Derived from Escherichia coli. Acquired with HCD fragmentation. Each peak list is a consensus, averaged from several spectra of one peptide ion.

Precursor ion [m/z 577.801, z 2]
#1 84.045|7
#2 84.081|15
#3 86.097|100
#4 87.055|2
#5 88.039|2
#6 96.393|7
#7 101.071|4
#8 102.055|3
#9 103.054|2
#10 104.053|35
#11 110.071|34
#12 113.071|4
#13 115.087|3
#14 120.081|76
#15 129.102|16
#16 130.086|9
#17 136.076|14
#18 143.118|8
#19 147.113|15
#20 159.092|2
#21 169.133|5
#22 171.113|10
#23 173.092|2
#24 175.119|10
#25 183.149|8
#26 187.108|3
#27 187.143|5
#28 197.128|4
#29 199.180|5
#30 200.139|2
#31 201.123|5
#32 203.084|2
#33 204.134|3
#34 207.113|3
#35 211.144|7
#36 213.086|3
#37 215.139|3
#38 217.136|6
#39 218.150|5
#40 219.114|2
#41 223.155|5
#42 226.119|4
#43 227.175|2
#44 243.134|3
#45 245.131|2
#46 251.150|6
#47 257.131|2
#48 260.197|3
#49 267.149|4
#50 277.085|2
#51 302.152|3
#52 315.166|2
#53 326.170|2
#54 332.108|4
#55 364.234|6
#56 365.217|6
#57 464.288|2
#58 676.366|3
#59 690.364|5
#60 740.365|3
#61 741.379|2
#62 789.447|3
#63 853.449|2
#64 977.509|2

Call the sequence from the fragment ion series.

The neutral mass is 1153.587 Da for the 2+ precursor at m/z 577.801.

y ions, from the C-terminus, starting at water plus a proton (19.018):
y1 147.113: +128.095 = K
y2 218.150: +71.037 = A
y3 365.217: +147.067 = F
y4 464.288: +99.071 = V
y6 740.365: +276.077 = a gap, perhaps E + M(+15.99)
y7 853.449: +113.084 = L/I
From the end of the y ladder to the whole peptide (MH+): 301.15 = an unread stretch

b ladder, read from the N-terminal end, beginning with a proton (1.007):
b2 171.113: +170.106 = a gap, perhaps A + V, or G + L/I
b3 302.152: +131.039 = M

These singly charged ions give only part of the sequence: [gap 170.106]ML[gap 276.077]VFAK. Any L could be I.

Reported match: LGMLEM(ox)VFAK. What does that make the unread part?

Gap 170.106 -> LG (170.106)
Gap 276.077 -> EM(ox) (276.078)
Its calculated mass is 1153.588 Da, and the precursor gives 1153.587.

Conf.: 0.99
Fragment matches:
mz,ion
86.097,imm. L/I
120.081,imm. F
104.053,imm. M
129.102,y1-H2O
147.113,y1
84.081,imm. K-NH3
171.113,b2
130.086,y1-NH3
143.118,a2
84.045,imm. E-H2O
365.217,y3
217.136,internal-ML-CO
218.150,y2
201.123,y2-NH3
740.365,y6
215.139,internal-LE-CO
789.447,y7-CH4SO
302.152,b3
243.134,internal-LE
676.366,y6-CH4SO
102.055,imm. E
977.509,y9-CH4SO
853.449,y7
219.114,internal-FA
464.288,y4
741.379,y6 M+1
200.139,y2-H2O
245.131,internal-ML
277.085,internal-EM(ox)